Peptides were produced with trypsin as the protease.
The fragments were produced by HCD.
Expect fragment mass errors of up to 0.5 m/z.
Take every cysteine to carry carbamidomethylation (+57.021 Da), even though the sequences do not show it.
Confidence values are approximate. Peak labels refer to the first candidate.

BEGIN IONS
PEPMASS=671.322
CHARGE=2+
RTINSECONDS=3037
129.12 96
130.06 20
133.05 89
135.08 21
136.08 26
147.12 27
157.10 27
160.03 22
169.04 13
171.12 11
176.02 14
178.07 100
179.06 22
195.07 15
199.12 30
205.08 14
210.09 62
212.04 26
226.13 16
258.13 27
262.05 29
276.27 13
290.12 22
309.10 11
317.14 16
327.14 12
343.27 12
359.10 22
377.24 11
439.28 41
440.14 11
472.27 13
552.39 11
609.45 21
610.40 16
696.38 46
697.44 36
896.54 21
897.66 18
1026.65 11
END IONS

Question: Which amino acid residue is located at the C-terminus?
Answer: K (lysine).

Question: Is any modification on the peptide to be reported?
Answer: Modifications to report: none.

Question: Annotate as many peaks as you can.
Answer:
m/z 147.12: y1 +K
m/z 276.27: y2 +E
m/z 439.28: y3 +Y
m/z 552.39: y4 +I
m/z 609.45: y5 +G
m/z 696.38: y6 +S
m/z 896.54: y8 +SI
m/z 157.10: b2 +GV
m/z 317.14: b3 +C
m/z 258.13: y2-H2O
m/z 129.12: a2
m/z 136.08: Imm-Y
m/z 440.14: y3 M+1

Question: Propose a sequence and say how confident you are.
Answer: GVCESISGIYEK (almost certain)

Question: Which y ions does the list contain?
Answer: y1, y2, y3, y4, y5, y6 and y8.

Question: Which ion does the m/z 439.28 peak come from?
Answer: The peak at m/z 439.28 is the ion y3, which here means the last 3 residues (YEK), charge 1+.

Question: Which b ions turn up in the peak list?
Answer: b2 and b3.

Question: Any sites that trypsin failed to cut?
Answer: None.